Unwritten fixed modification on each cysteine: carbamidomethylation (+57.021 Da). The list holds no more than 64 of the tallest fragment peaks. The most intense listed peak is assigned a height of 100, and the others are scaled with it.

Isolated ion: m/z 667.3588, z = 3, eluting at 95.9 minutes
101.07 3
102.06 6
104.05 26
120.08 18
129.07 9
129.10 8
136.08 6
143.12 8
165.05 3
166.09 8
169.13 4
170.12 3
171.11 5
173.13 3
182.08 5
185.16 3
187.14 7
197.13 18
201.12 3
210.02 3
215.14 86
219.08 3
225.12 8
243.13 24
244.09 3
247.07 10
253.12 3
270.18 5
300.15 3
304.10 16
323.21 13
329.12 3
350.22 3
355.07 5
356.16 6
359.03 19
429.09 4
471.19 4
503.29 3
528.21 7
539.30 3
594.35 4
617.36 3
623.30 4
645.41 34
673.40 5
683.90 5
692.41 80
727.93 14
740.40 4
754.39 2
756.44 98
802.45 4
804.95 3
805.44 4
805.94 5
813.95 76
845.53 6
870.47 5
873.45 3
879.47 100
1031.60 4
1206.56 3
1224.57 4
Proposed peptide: EIMDGAPVRGESIPIRLF (confidence 0.99)
PTMs: none
Precursor error: -0.8 ppm
Bonds covered: 10 of 17
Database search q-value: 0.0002
Source protein: Vacuolar protein sorting-associated protein 26B (VPS26B, Q4G0F5)
Observed mass: 1999.055 Da
Matched peaks: y16++ (879.47), y14++ (756.44), a2 (215.14), y12++ (692.41), y15++ (813.95), y5 (645.41), imm. M (104.05), b2 (243.13), internal PV (197.13), imm. F (120.08), internal MDG (304.10), y13++ (727.93), y5++ (323.21), internal MD (247.07), internal GA (129.07), y1 (166.09), b2-H2O (225.12), b5-H2O (528.21), b3-H2O (356.16), y7 (845.53), a1 (102.06), y16-H2O++ (870.47), y15-NH3++ isotope (805.94), y12-NH3++ (683.90), b12-H2O (1224.57), y15-NH3++ (805.44), y9 (1031.60), internal PV-CO (169.13), b4-H2O (471.19), y10++ (594.35), internal GA-CO (101.07), y15-H2O++ (804.95), internal MD-CO (219.08), internal PVRGE (539.30), internal SI-CO (173.13), internal DGA (244.09), internal SI (201.12)

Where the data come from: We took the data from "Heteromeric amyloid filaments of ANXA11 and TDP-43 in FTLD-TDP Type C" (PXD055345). The sample material stems from Homo sapiens. The sample: material: prefrontal cortex, sarkosyl-insoluble filament extract; clinical group: FTLD-TDP type C; extract: sarkosyl-insoluble, chymotrypsin digest; fraction: 3. Proteolysis was carried out with chymotrypsin. MS instrument: Q Exactive Plus | fragmentation: HCD.